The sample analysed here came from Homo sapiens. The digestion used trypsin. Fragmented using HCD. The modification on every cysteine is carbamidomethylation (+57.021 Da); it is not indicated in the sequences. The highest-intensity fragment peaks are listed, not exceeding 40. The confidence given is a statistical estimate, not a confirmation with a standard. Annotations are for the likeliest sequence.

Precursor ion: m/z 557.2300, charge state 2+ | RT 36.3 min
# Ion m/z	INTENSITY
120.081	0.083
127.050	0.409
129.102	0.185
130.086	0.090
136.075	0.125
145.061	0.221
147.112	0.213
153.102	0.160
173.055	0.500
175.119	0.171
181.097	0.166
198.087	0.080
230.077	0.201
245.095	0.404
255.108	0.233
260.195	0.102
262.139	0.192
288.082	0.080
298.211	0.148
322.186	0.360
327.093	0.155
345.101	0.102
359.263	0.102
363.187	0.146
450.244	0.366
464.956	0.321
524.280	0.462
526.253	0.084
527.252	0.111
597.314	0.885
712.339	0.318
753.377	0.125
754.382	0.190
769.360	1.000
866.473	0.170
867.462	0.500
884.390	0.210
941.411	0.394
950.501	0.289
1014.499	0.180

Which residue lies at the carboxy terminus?
Arginine (R)

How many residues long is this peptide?
The peptide has 10 residues.

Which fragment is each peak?
120.081 -> immonium F, 145.061 -> a2, 173.055 -> b2, 175.119 -> y1, 230.077 -> b3, 288.082 -> internal DGD, 322.186 -> y2, 327.093 -> b4-H2O, 345.101 -> b4, 450.244 -> y3, 597.314 -> y4, 712.339 -> y5, 769.360 -> y6, 884.390 -> y7, 941.411 -> y8

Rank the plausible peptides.
#1 GDGDGDFQFR: 90%

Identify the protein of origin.
E3 ubiquitin-protein ligase CCNB1IP1 (CCNB1IP1, Q9NPC3), residues 227 to 236.

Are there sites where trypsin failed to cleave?
No, none.

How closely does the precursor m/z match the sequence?
The mass error is -6.2 ppm, as the calculated m/z is 557.2334.